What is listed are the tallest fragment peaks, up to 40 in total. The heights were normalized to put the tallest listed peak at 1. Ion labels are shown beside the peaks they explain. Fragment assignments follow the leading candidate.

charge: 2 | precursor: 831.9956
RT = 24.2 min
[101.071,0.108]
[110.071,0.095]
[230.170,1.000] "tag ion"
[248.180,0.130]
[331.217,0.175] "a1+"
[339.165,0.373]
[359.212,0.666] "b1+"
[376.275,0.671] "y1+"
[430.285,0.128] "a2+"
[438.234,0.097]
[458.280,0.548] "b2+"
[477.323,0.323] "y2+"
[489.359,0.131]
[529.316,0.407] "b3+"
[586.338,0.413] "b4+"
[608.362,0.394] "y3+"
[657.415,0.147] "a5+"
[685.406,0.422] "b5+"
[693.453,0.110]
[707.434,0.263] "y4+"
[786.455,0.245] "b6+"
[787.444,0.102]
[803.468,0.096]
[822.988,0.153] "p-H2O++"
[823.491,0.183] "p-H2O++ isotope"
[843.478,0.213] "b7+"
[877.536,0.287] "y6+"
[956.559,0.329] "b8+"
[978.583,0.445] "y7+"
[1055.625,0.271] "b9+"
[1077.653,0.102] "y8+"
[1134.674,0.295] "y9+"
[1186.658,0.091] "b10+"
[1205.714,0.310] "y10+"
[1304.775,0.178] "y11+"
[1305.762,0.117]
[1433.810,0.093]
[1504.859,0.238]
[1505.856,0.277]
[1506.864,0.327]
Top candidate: (+229.16)-EVAGVTGLVMTK(+229.16) (99%)
Mods: a TMT 6/10/11-plex tag on the N-terminus and a TMT 6/10/11-plex tag on K12
Molecular formula: C68[13C]8H133N15[15N]2O21S
Monoisotopic mass: 1661.9792 Da
Intensity explained: 79%
Cleavages seen: 11 of 11
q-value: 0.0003
Protein: Signal recognition particle receptor FtsY (ftsY, A0A222EW44)
Protein's organism: Qipengyuania flava
Order not shown by the fragments: none

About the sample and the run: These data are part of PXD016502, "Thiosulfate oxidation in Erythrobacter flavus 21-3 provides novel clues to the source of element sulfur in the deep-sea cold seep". Sample source (organism): Qipengyuania flava. Recorded for this sample: strain: 21-3; genome: CP032228; material: cells; genotype: wild type; medium: 2216E marine broth in artificial seawater. The proteins were cleaved with trypsin. Instrument used: Q Exactive Plus. Fragmentation used: HCD.